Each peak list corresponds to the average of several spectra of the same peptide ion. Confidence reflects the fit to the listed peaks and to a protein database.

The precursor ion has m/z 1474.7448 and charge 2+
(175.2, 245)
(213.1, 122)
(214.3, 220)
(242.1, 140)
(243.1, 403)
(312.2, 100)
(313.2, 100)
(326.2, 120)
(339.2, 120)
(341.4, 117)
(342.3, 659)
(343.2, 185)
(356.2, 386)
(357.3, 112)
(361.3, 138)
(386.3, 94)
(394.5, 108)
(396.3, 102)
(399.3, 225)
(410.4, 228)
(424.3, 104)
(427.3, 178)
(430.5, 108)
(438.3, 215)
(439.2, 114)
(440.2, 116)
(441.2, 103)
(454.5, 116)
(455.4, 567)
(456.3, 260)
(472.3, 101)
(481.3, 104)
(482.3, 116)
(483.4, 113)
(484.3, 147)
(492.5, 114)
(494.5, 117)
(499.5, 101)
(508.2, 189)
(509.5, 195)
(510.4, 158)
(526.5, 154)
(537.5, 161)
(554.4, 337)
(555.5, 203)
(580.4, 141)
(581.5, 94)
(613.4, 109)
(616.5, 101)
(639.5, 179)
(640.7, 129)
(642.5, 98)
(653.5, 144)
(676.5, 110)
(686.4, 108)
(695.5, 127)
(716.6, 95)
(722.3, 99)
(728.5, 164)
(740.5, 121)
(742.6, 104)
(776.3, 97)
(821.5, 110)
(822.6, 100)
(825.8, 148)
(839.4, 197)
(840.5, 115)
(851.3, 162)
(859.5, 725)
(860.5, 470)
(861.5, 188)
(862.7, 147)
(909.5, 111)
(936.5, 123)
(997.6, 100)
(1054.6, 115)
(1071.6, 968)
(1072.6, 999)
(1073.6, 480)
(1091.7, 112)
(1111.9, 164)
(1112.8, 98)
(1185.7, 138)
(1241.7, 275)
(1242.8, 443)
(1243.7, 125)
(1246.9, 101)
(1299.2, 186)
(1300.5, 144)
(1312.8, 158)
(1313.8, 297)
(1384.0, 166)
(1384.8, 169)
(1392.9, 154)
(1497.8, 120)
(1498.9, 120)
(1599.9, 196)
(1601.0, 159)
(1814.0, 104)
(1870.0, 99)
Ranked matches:
1. VNQIVVDAPAETLTNAAGLPDGYMFSVR (0.99)
Calculated mass: 2947.4750 Da | Matched intensity: 36% | Backbone bonds with an ion: 16 of 27 | Order not fixed by the main ion series: V1-N2, D7-A8, A10-T14, N15-A16, G18-L19, P20-D21, G22-Y23, S26-V27
Explained peaks:
175.2: y1
214.3: b2
342.3: b3
361.3: y3
427.3: a4
438.3: b4-NH3
455.4: b4
508.2: y4
526.5: a5
554.4: b5
639.5: y5
653.5: b6
740.5: a7
821.5: b8-H2O
839.4: b8
840.5: b8 iso1
859.5: y7
860.5: y7 iso1
936.5: b9
1071.6: y9
1241.7: y11
1312.8: y12
1497.8: y14
1498.9: y14 iso1

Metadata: The sample was obtained from Zea mays. Fragmentation used: HCD. Expect fragment mass errors of up to 0.5 m/z.